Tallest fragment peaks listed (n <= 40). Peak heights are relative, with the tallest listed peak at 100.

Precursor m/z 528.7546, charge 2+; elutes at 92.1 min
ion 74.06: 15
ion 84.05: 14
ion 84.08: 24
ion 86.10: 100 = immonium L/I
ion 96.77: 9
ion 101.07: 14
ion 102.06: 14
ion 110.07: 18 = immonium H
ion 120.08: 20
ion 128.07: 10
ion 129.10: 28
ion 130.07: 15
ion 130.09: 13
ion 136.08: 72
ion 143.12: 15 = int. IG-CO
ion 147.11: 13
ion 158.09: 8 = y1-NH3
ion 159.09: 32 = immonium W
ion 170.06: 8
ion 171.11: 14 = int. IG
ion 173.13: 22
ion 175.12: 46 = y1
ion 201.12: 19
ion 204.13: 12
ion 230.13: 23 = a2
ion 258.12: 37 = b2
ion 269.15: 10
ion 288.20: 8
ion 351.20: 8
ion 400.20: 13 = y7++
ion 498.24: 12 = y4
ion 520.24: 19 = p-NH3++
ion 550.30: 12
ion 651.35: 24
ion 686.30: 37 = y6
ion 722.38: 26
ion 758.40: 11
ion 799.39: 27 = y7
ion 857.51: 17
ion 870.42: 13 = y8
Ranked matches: {"WAIGMAHDR": "secure, 99%"}
PTMs: none; Calculated mass: 1055.4971 Da; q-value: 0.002; Observed mass: 1055.495 Da; Order taken from the database: G4-M5, A6-D8

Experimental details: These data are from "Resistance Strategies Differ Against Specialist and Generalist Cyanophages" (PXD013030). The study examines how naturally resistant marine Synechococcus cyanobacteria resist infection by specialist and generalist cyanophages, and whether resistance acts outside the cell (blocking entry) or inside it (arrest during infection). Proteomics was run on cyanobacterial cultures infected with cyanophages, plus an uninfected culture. Proteins extracted in 2% SDC with sonication, reduced, alkylated and digested twice with trypsin, desalted on C18 tips; label-free reverse-phase nanoLC (180 min gradient) on a Q Exactive Plus, positive mode, top-10 HCD. Conditions of this sample: organism: Synechococcus; treatment: cyanophage infection. Enzyme: trypsin. Spectra were acquired by HCD fragmentation.